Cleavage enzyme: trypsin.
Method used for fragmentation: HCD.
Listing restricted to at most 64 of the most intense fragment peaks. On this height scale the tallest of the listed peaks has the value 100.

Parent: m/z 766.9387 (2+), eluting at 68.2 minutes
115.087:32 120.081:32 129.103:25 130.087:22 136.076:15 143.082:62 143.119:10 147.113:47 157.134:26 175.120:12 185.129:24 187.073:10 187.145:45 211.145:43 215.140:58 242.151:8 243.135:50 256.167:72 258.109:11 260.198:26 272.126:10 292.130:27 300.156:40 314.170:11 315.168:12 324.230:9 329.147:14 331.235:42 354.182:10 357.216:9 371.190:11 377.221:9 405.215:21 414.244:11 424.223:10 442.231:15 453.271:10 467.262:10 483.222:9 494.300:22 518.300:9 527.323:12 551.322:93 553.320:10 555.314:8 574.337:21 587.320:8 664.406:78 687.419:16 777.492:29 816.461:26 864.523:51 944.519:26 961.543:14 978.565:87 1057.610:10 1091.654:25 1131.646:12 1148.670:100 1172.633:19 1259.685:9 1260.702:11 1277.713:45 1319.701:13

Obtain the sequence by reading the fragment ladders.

The precursor's neutral mass is 1531.863 Da, given m/z 766.9387 and charge 2+.

The y-ion series, read from the C-terminus, with a start of 19.018 (water plus a proton):
y1 147.113: +128.095 = K
y2 260.198: +113.085 = L/I
y3 331.235: +71.037 = A
y4 494.300: +163.065 = Y
y5 551.322: +57.022 = G
y6 664.406: +113.084 = L/I
y7 777.492: +113.086 = L/I
y8 864.523: +87.031 = S
y9 978.565: +114.042 = N
y10 1091.654: +113.089 = L/I
y11 1148.670: +57.016 = G
y12 1277.713: +129.043 = E
Difference between MH+ and the last y ion: 255.16 = tentatively R + V, order unknown

b fragments, read from the N-terminus, starting with one proton (1.007):
b2 143.082: +142.075 = a mass that would fit A + A
b3 256.167: +113.085 = L/I
b? 442.231: +186.064 = tentatively W, or A + D, or E + G, order unknown
b? 555.314: +113.083 = L/I

Putting the steps together: <142.075>LEGLNSLLGYALK. This is not a full sequence. Each L may be isoleucine.

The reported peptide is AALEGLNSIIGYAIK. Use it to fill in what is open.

- AA: calculated 142.074, observed 142.075
Peptide mass: 1531.861 Da (calculated).

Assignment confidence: very strong
Fragment assignments: 115.087 = a2, 129.103 = y1-H2O, 130.087 = y1-NH3, 136.076 = Y immonium, 143.082 = b2, 147.113 = y1, 157.134 = int. AL-CO, 185.129 = int. AL, 187.073 = int. EG, 215.140 = int. LE-CO, 243.135 = int. LE, 256.167 = b3, 260.198 = y2, 292.130 = int. GYA, 300.156 = int. LEG, 314.170 = int. ALE, 315.168 = int. LNS, 331.235 = y3, 405.215 = int. IGYA, 424.223 = b5-H2O, 442.231 = b5, 494.300 = y4, 527.323 = a6, 551.322 = y5, 555.314 = b6, 664.406 = y6, 777.492 = y7, 864.523 = y8, 961.543 = y9-NH3, 978.565 = y9, 1091.654 = y10, 1131.646 = y11-NH3, 1148.670 = y11, 1277.713 = y12